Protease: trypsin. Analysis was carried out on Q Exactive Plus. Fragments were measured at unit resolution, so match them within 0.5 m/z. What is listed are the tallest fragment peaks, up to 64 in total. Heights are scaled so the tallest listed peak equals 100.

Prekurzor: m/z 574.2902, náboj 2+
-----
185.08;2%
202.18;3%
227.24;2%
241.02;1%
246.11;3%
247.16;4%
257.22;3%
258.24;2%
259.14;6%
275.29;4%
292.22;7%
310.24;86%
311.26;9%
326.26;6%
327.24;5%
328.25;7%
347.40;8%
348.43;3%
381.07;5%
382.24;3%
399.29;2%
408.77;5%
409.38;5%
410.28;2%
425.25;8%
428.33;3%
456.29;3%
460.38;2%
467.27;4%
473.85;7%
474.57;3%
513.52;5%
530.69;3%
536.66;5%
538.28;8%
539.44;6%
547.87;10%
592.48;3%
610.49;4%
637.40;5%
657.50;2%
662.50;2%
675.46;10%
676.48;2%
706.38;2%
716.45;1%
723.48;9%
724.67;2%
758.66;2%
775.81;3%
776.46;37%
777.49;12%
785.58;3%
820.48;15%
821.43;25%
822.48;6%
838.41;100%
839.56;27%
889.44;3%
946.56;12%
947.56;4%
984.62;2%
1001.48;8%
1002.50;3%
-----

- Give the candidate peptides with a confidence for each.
  SNGITHIDYK (prob. 99%)

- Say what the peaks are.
  y2	310.24
y3	425.25
y4	538.28
y5	675.46
y6	776.46
y7	889.44
y8	946.56
y8 2+	473.85
b2	202.18
b3	259.14
b6	610.49
b7	723.48
b8	838.41
b9	1001.48
y2-H2O	292.22
b2-NH3	185.08
b5-NH3	456.29
b7-NH3	706.38
b8-H2O	820.48
b8-NH3	821.43
y5 M+1	676.48
b7 M+1	724.67
y6 M+1	777.49
b8-NH3 M+1	822.48
b8 M+1	839.56
y8 M+1	947.56
b9 M+1	1002.50

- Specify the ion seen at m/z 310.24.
  Ion: y2. m/z: 310.24. Corresponds to the last 2 residues (YK), charge 1+.

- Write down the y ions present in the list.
  y2, y3, y4, y5, y6, y7 and y8.

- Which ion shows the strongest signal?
  For m/z 838.41, the assignment is b8: the first 8 residues (SNGITHID), charge 1+.

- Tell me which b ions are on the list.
  b2, b3, b6, b7, b8 and b9.